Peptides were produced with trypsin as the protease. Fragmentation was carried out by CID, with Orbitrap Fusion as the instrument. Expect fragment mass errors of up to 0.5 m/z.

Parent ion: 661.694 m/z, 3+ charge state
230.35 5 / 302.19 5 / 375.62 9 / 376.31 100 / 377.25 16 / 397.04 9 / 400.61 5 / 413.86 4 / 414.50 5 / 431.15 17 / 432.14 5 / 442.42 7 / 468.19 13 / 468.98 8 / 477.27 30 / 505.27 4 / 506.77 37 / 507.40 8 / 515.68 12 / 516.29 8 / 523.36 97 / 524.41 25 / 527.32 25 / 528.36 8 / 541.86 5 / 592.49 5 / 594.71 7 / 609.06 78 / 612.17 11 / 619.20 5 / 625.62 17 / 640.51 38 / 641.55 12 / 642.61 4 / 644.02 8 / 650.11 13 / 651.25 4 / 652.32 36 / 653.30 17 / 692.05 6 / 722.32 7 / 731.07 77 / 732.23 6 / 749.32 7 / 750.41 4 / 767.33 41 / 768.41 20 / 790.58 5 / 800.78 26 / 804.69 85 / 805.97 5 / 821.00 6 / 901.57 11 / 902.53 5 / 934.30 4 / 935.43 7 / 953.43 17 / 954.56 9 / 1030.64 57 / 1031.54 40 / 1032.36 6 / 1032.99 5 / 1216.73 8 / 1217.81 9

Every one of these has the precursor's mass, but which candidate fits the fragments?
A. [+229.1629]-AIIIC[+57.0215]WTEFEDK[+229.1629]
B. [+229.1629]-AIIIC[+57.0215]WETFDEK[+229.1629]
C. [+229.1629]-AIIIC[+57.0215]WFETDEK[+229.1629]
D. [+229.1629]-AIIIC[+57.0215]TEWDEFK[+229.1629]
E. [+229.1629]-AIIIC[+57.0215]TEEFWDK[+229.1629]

It's D: [+229.1629]-AIIIC[+57.0215]TEWDEFK[+229.1629].

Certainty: very high, 99%
Explained peaks:
376.31,y1
523.36,y2
804.69,b11++
609.06,b8++
731.07,b10++
1030.64,b7
767.33,y4
1031.54,b7 13C
640.51,b4
506.77,b7-H2O++
652.32,y3
477.27,y5++
524.41,y2 13C
527.32,b3
768.41,y4 13C
953.43,y5
653.30,y3 13C
377.25,y1 13C
641.55,b4 13C
515.68,b7++
901.57,b6
954.56,y5 13C
1216.73,b8
528.36,b3 13C
442.42,b6-H2O++
935.43,y5-H2O
749.32,y4-H2O
902.53,b6 13C
592.49,y7++
541.86,y6++
414.50,b2
505.27,y2-H2O